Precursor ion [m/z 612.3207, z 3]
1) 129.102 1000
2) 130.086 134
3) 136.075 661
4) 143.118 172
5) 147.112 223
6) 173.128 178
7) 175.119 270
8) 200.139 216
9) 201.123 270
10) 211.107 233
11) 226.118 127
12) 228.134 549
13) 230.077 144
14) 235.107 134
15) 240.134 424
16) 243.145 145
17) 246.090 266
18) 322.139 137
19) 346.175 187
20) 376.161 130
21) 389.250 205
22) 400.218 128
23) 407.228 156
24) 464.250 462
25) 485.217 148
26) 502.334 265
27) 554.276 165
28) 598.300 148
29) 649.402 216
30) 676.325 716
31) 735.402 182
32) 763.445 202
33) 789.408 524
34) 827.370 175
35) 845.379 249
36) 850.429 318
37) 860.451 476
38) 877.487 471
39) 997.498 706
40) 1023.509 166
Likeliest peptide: EKMNINDINNFLNKK
Assignment confidence: almost certain
PTMs: none
Calculated mass: 1833.9407 Da
Precursor error: -0.2 ppm
Protein match: Acetate kinase (ackA, O52594)
Position in protein: 257-271
Measured neutral mass: 1833.940 Da
Stretches of unproven order: E1-K2, M3-D7, N13-K14
Peak annotations:
ion	m/z
y1-H2O	129.102
y1-NH3	130.086
y1	147.112
b2-H2O	240.134
int NNF	376.161
y3	389.250
b4-H2O	485.217
y4	502.334
b5-H2O	598.300
y5	649.402
y6	763.445
y13²⁺	789.408
b7-H2O	827.370
b7	845.379
y7	877.487

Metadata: The sample: organism: SEM1b microbial consortium (Ruminiclostridium thermocellum, Coprothermobacter proteolyticus, Methanothermobacter thermautotrophicus and others); material: cells from culture; medium: spruce cellulose medium; time: 18 h. The peptides result from digestion with trypsin. Fragmentation by HCD; spectra measured on Q Exactive.